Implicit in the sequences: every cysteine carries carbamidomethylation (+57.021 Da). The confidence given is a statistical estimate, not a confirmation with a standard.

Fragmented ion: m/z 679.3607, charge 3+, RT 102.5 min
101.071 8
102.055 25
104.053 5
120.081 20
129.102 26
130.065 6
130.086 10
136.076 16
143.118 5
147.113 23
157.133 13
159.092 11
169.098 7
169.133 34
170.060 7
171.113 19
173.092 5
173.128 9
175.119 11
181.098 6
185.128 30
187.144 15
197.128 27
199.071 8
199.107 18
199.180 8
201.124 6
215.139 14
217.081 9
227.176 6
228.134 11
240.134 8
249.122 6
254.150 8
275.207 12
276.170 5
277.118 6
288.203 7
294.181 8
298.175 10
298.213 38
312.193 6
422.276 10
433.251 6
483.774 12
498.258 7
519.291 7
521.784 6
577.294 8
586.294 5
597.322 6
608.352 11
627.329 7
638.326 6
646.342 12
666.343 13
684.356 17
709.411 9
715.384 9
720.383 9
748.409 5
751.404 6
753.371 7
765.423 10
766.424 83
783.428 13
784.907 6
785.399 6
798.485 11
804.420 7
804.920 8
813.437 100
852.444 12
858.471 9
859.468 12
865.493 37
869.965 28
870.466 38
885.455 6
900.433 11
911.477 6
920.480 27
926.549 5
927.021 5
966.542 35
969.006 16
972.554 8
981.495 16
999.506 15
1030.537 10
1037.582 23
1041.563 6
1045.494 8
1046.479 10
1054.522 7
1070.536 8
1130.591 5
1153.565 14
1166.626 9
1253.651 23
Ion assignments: 102.055 -> Imm-E, 120.081 -> Imm-F, 129.102 -> y1-H2O, 130.086 -> y1-NH3, 143.118 -> internal-LG-CO, 147.113 -> y1, 159.092 -> Imm-W, 169.133 -> a2, 171.113 -> internal-LG, 173.092 -> internal-AT, 173.128 -> internal-TV-CO, 181.098 -> internal-PT-H2O, 187.144 -> internal-TL-CO, 197.128 -> b2, 199.071 -> internal-ES-H2O, 199.107 -> internal-PT, 201.124 -> internal-TV, 215.139 -> internal-TL, 217.081 -> internal-ES, 275.207 -> y2, 276.170 -> internal-FK, 294.181 -> internal-PTL-H2O, 298.175 -> b3, 312.193 -> internal-PTL, 422.276 -> y3, 433.251 -> y7²⁺, 483.774 -> y8²⁺, 498.258 -> internal-PTLGE, 519.291 -> y9²⁺, 597.322 -> b6, 608.352 -> y4, 627.329 -> y11²⁺, 646.342 -> y18³⁺, 666.343 -> b7-H2O, 684.356 -> b7, 709.411 -> y5, 720.383 -> y13²⁺, 748.409 -> y6-H2O, 765.423 -> b8-H2O, 766.424 -> y6, 783.428 -> b8, 784.907 -> y14²⁺, 852.444 -> b9-H2O, 865.493 -> y7, 869.965 -> y16²⁺, 870.466 -> b9, 911.477 -> y17-H2O²⁺, 920.480 -> y17²⁺, 966.542 -> y8, 969.006 -> y18²⁺, 981.495 -> b10-H2O, 999.506 -> b10, 1037.582 -> y9, 1070.536 -> b11, 1153.565 -> b12-H2O, 1166.626 -> y10, 1253.651 -> y11
Assignment: VPTLGESVSEATVGTWFKK
ID confidence: 0.99
Formula: C93H146N22O29
Calculated mass: 2035.0626 Da
Bonds covered: 17 of 18
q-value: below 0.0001
Order taken from the database: L4-G5

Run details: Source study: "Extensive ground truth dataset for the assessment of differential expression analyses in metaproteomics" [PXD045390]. Cleaved with trypsin. These are HCD spectra acquired on Orbitrap Exploris 480.